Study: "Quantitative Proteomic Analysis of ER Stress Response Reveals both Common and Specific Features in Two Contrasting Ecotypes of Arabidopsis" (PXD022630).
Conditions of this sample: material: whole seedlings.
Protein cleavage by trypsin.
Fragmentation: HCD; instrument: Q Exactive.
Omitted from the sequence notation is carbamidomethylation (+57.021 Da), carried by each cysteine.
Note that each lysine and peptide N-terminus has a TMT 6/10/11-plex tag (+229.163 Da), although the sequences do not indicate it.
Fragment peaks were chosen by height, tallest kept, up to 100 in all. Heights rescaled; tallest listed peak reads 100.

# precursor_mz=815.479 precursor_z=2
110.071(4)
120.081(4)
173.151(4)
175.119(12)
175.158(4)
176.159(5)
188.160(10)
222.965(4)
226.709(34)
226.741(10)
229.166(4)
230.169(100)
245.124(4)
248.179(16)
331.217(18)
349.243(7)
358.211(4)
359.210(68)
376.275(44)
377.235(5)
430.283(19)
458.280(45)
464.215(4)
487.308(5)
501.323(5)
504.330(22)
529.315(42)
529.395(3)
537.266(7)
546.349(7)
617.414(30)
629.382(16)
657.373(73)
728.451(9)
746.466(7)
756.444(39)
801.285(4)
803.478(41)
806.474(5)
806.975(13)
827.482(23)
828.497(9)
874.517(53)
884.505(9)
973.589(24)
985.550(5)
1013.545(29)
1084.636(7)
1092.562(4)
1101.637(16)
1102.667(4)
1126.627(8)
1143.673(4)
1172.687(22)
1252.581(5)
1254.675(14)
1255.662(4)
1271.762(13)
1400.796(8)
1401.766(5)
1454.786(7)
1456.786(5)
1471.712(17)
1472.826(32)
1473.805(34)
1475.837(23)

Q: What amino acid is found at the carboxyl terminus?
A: K (lysine).

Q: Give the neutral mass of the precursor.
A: 1628.943 Da, found by subtracting 1.00728 from the m/z and multiplying the difference by 2.

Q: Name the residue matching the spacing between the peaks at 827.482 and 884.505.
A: Gap 57.023: glycine (G), residue mass 57.021.

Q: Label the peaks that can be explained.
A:
intact tag: 230.17
a1: 331.22
b1: 359.21
y1: 376.28
a2: 430.28
b2: 458.28
y7²⁺: 487.31
a3: 501.32
y2: 504.33
b3: 529.32
y3: 617.41
a4: 629.38
b4: 657.37
y4-H2O: 728.45
y4: 746.47
b5: 756.44
y5: 803.48
precursor-H2O²⁺: 806.47
precursor-NH3²⁺: 806.98
b6: 827.48
b6 isotope: 828.50
y6: 874.52
b7: 884.51
y7: 973.59
a8: 985.55
b8: 1013.55
y8-NH3: 1084.64
y8: 1101.64
b9: 1126.63
y9: 1172.69
b10: 1254.68
b10 isotope: 1255.66
y10: 1271.76

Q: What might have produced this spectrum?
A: EVAQVAGELQK
Confidence: high
Other contenders: n/a

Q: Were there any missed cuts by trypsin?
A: Zero.

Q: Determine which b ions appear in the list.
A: b1, b2, b3, b4, b5, b6, b7, b8, b9 and b10.

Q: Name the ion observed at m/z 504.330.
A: The ion at m/z 504.330 is y2, corresponding to the last 2 residues (QK), charge 1+.